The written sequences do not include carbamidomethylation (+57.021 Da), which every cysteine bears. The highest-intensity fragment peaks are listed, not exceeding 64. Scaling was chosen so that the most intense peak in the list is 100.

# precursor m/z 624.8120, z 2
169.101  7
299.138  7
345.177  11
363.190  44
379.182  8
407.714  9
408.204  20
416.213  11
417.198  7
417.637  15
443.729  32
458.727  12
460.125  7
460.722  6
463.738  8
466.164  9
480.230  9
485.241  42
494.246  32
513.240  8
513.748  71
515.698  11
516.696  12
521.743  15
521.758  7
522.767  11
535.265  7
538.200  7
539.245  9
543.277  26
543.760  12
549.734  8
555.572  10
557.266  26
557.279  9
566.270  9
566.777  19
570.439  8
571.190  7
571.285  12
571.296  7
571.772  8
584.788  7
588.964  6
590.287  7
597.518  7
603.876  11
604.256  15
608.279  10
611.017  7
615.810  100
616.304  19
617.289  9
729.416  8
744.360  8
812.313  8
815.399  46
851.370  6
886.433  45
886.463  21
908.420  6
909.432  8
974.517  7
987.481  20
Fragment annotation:
y4 363.19
b8 744.36
b9 +A 815.40
b9++ 408.20
b10 +A 886.43
b10++ 443.73
b11 +T 987.48
b11++ 494.25
b12++ +G 522.77
b13++ +S 566.27
y4-H2O 345.18
y5-H2O 416.21
b11-H2O++ 485.24
b12-H2O++ 513.75
b13-H2O++ 557.27
parent-H2O++ 615.81
parent-NH3++ 616.30
Proposed sequence: RGTGGVDTAATGSV
Conf.: favoured
Alternative assignments: -
Measured neutral mass: 1247.609 Da

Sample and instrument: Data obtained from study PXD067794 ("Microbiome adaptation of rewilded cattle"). The specimen is from Bos taurus. Recorded for this sample: material: feces; setting: rewilded free-ranging herd, forest and coastal foraging; extract: microbial cell protein, in-gel tryptic digest. Proteins were cut into peptides with trypsin. Measurements were performed with timsTOF Pro as the instrument.